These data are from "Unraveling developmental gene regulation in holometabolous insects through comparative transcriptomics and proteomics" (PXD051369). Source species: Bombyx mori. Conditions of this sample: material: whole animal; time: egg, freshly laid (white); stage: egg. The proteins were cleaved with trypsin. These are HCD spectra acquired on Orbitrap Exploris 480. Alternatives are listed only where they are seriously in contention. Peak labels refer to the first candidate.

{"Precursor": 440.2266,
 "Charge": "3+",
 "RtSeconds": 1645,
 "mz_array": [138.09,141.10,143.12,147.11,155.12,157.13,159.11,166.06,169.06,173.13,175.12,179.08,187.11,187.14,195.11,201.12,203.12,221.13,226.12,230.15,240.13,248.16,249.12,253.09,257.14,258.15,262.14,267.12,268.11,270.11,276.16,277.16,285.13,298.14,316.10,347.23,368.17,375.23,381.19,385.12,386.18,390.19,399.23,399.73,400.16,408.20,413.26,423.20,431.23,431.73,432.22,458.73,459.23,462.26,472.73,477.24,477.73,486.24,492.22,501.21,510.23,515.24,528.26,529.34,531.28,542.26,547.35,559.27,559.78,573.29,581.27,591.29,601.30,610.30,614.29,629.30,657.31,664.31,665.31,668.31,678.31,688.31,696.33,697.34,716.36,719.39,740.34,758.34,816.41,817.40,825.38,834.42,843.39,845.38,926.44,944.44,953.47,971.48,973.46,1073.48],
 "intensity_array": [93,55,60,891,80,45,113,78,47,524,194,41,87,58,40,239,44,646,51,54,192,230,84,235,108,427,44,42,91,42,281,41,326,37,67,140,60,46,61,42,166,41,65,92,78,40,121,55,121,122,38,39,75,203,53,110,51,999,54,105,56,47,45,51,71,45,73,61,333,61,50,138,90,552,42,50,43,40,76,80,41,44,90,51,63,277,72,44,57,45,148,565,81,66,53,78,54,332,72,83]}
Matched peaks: 147.11 = y1, 276.16 = y2, 375.23 = y3, 462.26 = y4, 591.29 = y5, 719.39 = y6, 834.42 = y7, 971.48 = y8, 486.24 = y8 2+, 559.78 = y9 2+, 610.30 = y10 2+, 201.12 = b2, 944.44 = b8, 472.73 = b8 2+, 258.15 = y2-H2O, 573.29 = y5-H2O, 816.41 = y7-H2O, 817.40 = y7-NH3, 953.47 = y8-H2O, 477.24 = y8-H2O 2+, 477.73 = y8-NH3 2+, 601.30 = y10-H2O 2+, 926.44 = b8-H2O, 173.13 = a2, 159.11 = internal SV-CO, 187.11 = internal SV, 221.13 = internal TF-CO, 249.12 = internal TF, 253.09 = internal HD, 257.14 = internal FH-CO, 285.13 = internal FH, 368.17 = internal TFH-H2O, 381.19 = internal HDK, 386.18 = internal TFH, 400.16 = internal FHD, 510.23 = internal HDKE, 528.26 = internal FHDK
Possible sequences:
  VTFHDKESVEK, probability 99%
Monoisotopic mass: 1317.6565 Da; Share of listed intensity explained: 66%; Precursor neutral mass: 1317.658 Da; Stretches of unproven order: none